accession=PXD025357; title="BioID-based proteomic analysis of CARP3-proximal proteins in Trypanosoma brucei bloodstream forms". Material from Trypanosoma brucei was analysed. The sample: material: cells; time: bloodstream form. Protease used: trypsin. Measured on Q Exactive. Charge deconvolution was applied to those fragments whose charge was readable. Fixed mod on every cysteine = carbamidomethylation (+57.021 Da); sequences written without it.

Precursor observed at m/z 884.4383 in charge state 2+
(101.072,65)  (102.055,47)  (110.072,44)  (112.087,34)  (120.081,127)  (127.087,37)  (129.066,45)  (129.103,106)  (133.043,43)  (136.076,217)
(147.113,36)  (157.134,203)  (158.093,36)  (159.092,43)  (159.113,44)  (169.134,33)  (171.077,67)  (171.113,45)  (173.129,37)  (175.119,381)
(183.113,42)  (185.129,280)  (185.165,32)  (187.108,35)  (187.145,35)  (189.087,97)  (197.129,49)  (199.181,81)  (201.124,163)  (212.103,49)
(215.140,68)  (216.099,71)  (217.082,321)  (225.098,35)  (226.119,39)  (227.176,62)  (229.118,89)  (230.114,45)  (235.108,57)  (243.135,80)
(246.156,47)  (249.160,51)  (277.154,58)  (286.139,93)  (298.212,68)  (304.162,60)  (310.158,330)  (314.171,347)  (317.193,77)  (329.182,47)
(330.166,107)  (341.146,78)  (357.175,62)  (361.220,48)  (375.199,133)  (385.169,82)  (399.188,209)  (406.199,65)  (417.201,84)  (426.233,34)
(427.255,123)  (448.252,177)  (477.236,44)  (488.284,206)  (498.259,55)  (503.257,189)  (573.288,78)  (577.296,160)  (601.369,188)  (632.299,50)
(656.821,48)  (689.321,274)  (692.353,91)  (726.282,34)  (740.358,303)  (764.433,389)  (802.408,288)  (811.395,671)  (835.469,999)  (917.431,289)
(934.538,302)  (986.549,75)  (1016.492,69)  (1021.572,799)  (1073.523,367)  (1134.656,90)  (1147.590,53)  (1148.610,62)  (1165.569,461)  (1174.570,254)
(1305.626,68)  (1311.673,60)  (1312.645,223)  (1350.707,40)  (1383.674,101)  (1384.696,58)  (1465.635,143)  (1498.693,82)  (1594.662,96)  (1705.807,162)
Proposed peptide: VGIDAFK(bio)AYESSVR [good]
Chemical formula: C79H122N20O24S | Calculated monoisotopic mass: 1766.8662 Da | Precursor error: -2.3 ppm | Matched intensity: 28% | Cleavages seen: 10 of 13
Fragment annotation: imm(E) (102.06) | imm(R-NH3) (112.09) | imm(F) (120.08) | a2 (129.10) | imm(Y) (136.08) | y1-NH3 (158.09) | y1 (175.12) | internal GID (286.14) | internal GIDA (357.18) | y3 (361.22) | y7++ (406.20) | y4 (448.25) | internal AFK(bio) (573.29) | y5 (577.30) | y9++ (656.82) | y6 (740.36) | y7 (811.40) | y8 (1165.57) | b9-NH3 (1174.57) | y9 (1312.65) | y10 (1383.67) | y11 (1498.69)